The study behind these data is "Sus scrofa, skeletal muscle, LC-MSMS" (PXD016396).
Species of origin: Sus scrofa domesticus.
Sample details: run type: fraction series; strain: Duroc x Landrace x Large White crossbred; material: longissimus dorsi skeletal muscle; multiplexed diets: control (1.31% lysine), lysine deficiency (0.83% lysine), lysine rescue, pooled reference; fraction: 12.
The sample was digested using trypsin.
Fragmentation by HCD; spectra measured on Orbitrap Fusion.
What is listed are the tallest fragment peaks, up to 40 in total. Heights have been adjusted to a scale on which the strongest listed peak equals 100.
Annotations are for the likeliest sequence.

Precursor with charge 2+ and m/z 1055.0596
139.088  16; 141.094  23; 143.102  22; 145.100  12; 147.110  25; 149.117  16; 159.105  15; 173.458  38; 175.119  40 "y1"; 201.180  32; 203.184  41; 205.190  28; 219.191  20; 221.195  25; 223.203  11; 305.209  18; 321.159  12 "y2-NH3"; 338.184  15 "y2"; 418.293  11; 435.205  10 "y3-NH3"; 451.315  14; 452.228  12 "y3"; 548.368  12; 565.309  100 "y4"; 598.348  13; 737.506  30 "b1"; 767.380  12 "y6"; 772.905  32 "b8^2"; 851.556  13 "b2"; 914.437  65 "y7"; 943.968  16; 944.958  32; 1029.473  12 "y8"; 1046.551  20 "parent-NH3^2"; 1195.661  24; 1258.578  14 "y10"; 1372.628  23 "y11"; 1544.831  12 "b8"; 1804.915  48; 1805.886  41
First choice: (+304.21)-K(+304.21)NTQDFSDINYR 0.99
Mods: an iTRAQ 8-plex tag on the N-terminus and an iTRAQ 8-plex tag on K1
Chemical formula: C78[13C]14H145N25[15N]2O29
Calculated monoisotopic mass: 2108.1112 Da
Error: -3.1 ppm
Cleavages seen: 9 of 11
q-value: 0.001